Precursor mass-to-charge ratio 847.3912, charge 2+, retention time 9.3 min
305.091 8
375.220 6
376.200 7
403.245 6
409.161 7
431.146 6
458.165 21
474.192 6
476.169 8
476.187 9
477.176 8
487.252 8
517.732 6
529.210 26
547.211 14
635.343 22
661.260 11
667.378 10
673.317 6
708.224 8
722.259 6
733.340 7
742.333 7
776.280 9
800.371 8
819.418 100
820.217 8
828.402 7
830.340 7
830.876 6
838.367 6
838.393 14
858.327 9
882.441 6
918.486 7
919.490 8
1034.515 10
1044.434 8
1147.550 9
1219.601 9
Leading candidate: [Carbamidomethyl]-MDATANDVPSPYEVK (tentative, 55%) or MD[Carbamidomethyl]ATANDVPSPYEVK (doubtful, 5%) or M[Carbamidomethyl]DATANDVPSPYEVK (doubtful, 5%)
The site of the modification is ambiguous.
Annotation (top candidate): 819.418 y7+, 529.210 b5-H2O+, 635.343 y5+, 458.165 b4-H2O+, 838.393 parent-H2O++, 547.211 b5+, 661.260 b6+, 476.187 b4+, 776.280 b7+, 1147.550 y10+, 858.327 b8-NH3+, 919.490 y8+ 13C, 918.486 y8+, 673.317 internal PSPYEV, 375.220 y3+

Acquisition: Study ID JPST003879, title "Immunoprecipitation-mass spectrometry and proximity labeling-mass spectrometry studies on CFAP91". Organism of origin: Mus musculus. The protein sample was treated with trypsin for digestion.